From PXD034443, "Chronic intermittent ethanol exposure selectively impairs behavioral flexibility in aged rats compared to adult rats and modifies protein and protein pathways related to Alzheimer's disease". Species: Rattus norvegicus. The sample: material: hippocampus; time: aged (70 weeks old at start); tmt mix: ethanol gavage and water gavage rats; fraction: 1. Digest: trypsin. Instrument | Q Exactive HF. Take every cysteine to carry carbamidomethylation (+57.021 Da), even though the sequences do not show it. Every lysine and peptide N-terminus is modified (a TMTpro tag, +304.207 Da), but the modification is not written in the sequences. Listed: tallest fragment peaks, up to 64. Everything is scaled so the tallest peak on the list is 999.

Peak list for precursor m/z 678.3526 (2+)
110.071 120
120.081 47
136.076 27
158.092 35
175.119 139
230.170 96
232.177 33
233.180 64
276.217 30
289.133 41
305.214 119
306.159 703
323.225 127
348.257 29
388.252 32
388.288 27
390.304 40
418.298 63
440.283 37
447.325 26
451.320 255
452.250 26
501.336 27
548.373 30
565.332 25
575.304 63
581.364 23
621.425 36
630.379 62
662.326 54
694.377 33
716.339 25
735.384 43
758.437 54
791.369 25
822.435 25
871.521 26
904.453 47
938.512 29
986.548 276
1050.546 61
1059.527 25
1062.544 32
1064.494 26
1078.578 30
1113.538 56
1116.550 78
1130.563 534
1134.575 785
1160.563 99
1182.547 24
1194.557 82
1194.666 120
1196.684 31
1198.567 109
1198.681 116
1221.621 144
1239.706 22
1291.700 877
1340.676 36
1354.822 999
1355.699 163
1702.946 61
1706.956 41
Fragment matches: {"y1 +R": 175.119, "y2 +M": 306.159, "y5 +QLD": 662.326, "y6 +E": 791.369, "y7 +L": 904.453, "b1 +M(+15.99)": 452.250, "b2 +L": 565.332, "b3 +E": 694.377, "b4 +Q": 822.435, "b6 +LD": 1050.546, "y1-NH3": 158.092, "y2-NH3": 289.133, "b2-CH4SO": 501.336, "b3-CH4SO": 630.379, "b4-CH4SO": 758.437, "b5-CH4SO": 871.521, "b6-CH4SO": 986.548, "p": 1355.699, "cleaved tag": 305.214}
Likeliest peptide: M(+15.99)LEQLDMR, very high, 99%
Elemental formula: C50[13C]7H99N13[15N]2O18S2; Calculated mass: 1354.6909 Da; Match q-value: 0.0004; Residues the ladder does not order: L5-D6